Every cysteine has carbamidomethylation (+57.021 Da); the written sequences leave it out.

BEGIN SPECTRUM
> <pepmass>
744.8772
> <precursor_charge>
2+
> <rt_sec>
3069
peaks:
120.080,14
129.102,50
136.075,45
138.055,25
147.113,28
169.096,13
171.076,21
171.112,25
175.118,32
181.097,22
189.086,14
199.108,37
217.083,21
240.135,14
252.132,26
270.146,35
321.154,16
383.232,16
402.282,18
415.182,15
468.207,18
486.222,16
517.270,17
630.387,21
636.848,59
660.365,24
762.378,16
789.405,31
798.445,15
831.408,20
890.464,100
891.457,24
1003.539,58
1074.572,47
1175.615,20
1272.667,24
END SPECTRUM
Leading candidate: TDPTALTEEEVRK
Assignment confidence: 99%
Modified residues: none; Precursor error: -4.6 ppm; Explained intensity: 69%; Bonds covered: 9 of 12; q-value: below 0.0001; Source protein: Monofunctional C1-tetrahydrofolate synthase, mitochondrial (Mthfd1l, B2GUZ3); Location: 547-559; Precursor neutral mass: 1487.740 Da; Stretches of unproven order: T1-D2, V11-R12
Annotation: y1-H2O 129.102, y1 147.113, internal PT-CO 171.112, internal PT-H2O 181.097, a2 189.086, internal PT 199.108, b2 217.083, internal PTA-H2O 252.132, internal PTA 270.146, y3 402.282, b4 415.182, b5-H2O 468.207, b5 486.222, y11^2+ 636.848, y5 660.365, y6 789.405, y7 890.464, y8 1003.539, y9 1074.572, y10 1175.615, y11 1272.667

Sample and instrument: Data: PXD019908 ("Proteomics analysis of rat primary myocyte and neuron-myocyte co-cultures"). This one is from Rattus norvegicus. The study asks how sympathetic neurons affect cardiomyocyte network dynamics and conduction, using neonatal rat cardiomyocyte monocultures and sympathetic stellate neuron–cardiomyocyte co-cultures. Label-free proteomics compared co-cultures with myocyte monocultures. Only the co-culture runs are in this set. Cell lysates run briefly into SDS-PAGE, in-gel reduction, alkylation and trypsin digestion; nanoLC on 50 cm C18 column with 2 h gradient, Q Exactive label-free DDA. Digestion of the proteins employed trypsin. Instrument for these spectra: Q Exactive.